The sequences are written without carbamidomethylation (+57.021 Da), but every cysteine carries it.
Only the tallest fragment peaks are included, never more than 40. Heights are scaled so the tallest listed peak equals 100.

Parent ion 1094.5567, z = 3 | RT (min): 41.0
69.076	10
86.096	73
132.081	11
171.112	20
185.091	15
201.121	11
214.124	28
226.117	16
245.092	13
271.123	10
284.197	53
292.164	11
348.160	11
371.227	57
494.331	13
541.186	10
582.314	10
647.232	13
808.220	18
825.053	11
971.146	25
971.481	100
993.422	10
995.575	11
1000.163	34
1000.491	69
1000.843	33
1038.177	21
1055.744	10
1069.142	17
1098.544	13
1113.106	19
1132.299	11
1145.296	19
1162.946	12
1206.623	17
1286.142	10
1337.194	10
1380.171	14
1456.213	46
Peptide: AVISPGGECSVDDLSFYINRLASLVIQMAR (confidence 0.60)
Neutral mass: 3280.648 Da
Interpreted peaks:
69.076	10 unassigned
86.096	73 imm(L/I)
132.081	11 unassigned
171.112	20 b2
185.091	15 unassigned
201.121	11 unassigned
214.124	28 unassigned
226.117	16 unassigned
245.092	13 unassigned
271.123	10 unassigned
284.197	53 b3
292.164	11 unassigned
348.160	11 unassigned
371.227	57 b4
494.331	13 unassigned
541.186	10 unassigned
582.314	10 b7
647.232	13 unassigned
808.220	18 unassigned
825.053	11 unassigned
971.146	25 unassigned
971.481	100 unassigned
993.422	10 unassigned
995.575	11 unassigned
1000.163	34 y27+++
1000.491	69 y27+++ M+1
1000.843	33 unassigned
1038.177	21 unassigned
1055.744	10 unassigned
1069.142	17 unassigned
1098.544	13 unassigned
1113.106	19 y19++
1132.299	11 unassigned
1145.296	19 unassigned
1162.946	12 unassigned
1206.623	17 unassigned
1286.142	10 y22++
1337.194	10 unassigned
1380.171	14 b26-H2O++
1456.213	46 y26++

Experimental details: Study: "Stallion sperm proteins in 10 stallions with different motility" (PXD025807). Origin (species): Equus caballus. Recorded for this sample: material: spermatozoa; method: reversed-phase UHPLC, positive ESI, Q-TOF, auto MS/MS, label-free. Peptides were produced with trypsin as the protease. MS/MS fragmentation: CID.